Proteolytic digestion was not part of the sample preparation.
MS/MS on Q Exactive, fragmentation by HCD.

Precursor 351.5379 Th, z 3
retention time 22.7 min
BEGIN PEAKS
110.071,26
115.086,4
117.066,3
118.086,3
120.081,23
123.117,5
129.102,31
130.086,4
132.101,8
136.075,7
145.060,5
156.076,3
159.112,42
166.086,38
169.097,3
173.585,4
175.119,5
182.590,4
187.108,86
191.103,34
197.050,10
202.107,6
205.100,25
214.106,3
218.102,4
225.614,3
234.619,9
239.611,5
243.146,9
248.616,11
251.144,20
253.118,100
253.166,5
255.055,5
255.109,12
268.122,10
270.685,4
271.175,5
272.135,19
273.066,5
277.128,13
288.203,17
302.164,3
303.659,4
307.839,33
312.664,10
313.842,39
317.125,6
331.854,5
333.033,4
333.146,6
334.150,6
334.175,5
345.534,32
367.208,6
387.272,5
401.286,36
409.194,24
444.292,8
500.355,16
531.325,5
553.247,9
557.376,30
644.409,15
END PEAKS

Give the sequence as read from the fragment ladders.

Given a precursor m/z of 351.5379 and a charge of 3+, the neutral mass equals 1051.592 Da.

The y series is read from the C-terminus and starts from water plus a proton (19.018):
y1 132.101: +113.083 = L/I
y2 288.203: +156.102 = R
y3 401.286: +113.083 = L/I
y4 500.355: +99.069 = V
y5 557.376: +57.021 = G
y6 644.409: +87.033 = S
Delta mass, final y ion to intact peptide (MH+): 408.19 = an open gap

Here is the b series, read from the N-terminus and starting from a proton (1.007):
b2 272.135: +271.128 = a gap consistent with D + R
b3 409.194: +137.059 = H
b5 553.247: +144.053 = a gap consistent with G + S

These singly charged ions give only part of the sequence: <271.128>HSGVLRL. Any L could be I.

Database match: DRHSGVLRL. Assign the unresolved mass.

DR weighs 271.128, for the gap of 271.128.
Whole peptide: calculated 1051.589 Da, measured 1051.592.

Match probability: 0.99
Peak labels: imm(H) at 110.07 | y1 at 132.10 | b3++ at 205.10 | b4-H2O++ at 239.61 | b4++ at 248.62 | b2-NH3 at 255.11 | b5-H2O++ at 268.12 | y2-NH3 at 271.18 | b2 at 272.14 | b5++ at 277.13 | y2 at 288.20 | parent-H2O+++ at 345.53 | y3 at 401.29 | b3 at 409.19 | y4 at 500.36 | b5 at 553.25 | y5 at 557.38 | y6 at 644.41